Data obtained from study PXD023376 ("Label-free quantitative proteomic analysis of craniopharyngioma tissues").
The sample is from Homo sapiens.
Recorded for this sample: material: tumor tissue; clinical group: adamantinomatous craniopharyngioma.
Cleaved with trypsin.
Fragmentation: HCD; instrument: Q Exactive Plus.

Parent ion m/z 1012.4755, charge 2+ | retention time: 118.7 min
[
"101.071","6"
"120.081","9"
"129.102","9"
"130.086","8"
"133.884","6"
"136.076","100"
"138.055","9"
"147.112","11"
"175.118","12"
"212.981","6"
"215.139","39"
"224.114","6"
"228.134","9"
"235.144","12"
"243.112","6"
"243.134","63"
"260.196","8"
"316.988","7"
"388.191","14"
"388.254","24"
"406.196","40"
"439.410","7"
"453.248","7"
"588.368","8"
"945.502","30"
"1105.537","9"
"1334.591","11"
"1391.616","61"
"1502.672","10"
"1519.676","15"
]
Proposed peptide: ELYVQGGGDC(+57.02)PEMSIGAIK - 0.99
Precursor mass error: -1.3 ppm | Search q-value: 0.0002 | Protein: Hemicentin-1 (HMCN1, Q96RW7) | Position in protein: 109-127 | Protein's organism: Homo sapiens | Residues the ladder does not order: E1-L2, G7-D9, P11-M13, S14-I15, G16-A17
Labelled peaks:
[
"101.071","6" [immonium Q]
"120.081","9" [?]
"129.102","9" [y1-H2O]
"130.086","8" [y1-NH3]
"133.884","6" [?]
"136.076","100" [immonium Y]
"138.055","9" [?]
"147.112","11" [y1]
"175.118","12" [?]
"212.981","6" [?]
"215.139","39" [a2]
"224.114","6" [?]
"228.134","9" [int VQ]
"235.144","12" [?]
"243.112","6" [?]
"243.134","63" [b2]
"260.196","8" [y2]
"316.988","7" [?]
"388.191","14" [b3-H2O]
"388.254","24" [y4]
"406.196","40" [b3]
"439.410","7" [?]
"453.248","7" [?]
"588.368","8" [y6]
"945.502","30" [y9]
"1105.537","9" [y10]
"1334.591","11" [y13]
"1391.616","61" [y14]
"1502.672","10" [y15-NH3]
"1519.676","15" [y15]
]